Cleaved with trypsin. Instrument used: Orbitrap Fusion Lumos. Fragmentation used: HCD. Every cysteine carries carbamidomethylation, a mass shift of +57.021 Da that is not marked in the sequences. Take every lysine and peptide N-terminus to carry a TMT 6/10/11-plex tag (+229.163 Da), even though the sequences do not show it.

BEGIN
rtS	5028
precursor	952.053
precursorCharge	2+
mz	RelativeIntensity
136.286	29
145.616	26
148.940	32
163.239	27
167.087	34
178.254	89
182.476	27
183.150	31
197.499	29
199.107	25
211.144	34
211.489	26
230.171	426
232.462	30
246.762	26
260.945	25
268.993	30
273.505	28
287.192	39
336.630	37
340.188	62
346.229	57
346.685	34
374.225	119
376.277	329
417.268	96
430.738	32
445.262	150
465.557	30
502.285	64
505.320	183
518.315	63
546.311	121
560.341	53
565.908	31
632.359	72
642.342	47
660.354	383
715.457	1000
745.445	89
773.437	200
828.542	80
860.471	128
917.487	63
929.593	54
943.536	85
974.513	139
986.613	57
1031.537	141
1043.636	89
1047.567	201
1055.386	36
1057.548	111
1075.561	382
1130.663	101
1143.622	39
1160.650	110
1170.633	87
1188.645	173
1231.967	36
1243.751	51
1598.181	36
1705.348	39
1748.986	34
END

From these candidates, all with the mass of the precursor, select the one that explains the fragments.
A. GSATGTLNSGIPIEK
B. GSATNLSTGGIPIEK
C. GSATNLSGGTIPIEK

C
Matched ions (b and y): 10 for A, 16 for B and 20 for C.

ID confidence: 99%
Peak labels: 183.150 int IP-CO; 211.144 int IP; 230.171 whole tag; 287.192 b1; 340.188 int PIE; 346.229 a2; 374.225 b2; 376.277 y1; 417.268 a3; 445.262 b3; 505.320 y2; 518.315 a4; 546.311 b4; 632.359 a5; 642.342 b5-H2O; 660.354 b5; 715.457 y4; 745.445 a6; 773.437 b6; 828.542 y5; 860.471 b7; 917.487 b8; 929.593 y6; 943.536 prec-NH3++; 974.513 b9; 986.613 y7; 1043.636 y8; 1047.567 a10; 1057.548 b10-H2O; 1075.561 b10; 1130.663 y9; 1160.650 a11; 1170.633 b11-H2O; 1188.645 b11; 1243.751 y10